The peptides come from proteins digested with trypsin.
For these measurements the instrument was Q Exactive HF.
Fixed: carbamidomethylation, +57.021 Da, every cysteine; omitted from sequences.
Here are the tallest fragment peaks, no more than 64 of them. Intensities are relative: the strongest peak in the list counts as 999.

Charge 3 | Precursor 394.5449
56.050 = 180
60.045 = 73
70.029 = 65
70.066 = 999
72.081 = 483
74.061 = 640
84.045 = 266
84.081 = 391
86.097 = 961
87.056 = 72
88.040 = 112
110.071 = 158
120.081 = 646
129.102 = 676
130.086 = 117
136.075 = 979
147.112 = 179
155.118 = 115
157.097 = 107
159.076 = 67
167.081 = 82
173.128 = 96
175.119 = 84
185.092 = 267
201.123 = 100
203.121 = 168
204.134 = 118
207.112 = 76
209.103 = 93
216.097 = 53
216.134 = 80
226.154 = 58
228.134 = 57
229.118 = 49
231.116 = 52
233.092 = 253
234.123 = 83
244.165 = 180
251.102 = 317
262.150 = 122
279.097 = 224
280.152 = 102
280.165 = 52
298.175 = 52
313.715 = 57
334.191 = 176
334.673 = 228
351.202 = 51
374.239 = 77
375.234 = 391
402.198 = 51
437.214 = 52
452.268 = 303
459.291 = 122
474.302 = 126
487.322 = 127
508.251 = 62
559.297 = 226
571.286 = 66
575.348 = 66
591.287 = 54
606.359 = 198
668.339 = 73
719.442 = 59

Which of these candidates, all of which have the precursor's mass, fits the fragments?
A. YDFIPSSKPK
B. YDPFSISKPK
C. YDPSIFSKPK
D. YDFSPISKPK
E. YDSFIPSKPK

C, namely YDPSIFSKPK.

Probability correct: 99%
Fragment matches: immonium S 60.045, immonium P 70.066, y1²⁺ 74.061, immonium K-NH3 84.081, immonium L/I 86.097, immonium D 88.040, immonium F 120.081, y1-H2O 129.102, y1-NH3 130.086, immonium Y 136.075, y1 147.112, int(PS-CO) 157.097, int(PS-H2O) 167.081, int(SI-CO) 173.128, int(PS) 185.092, int(SI) 201.123, int(SK) 216.134, y2-H2O 226.154, y2 244.165, a2 251.102, b2 279.097, int(PSI-H2O) 280.165, int(PSI) 298.175, y8²⁺ 452.268, y4 459.291, y5 606.359, y6 719.442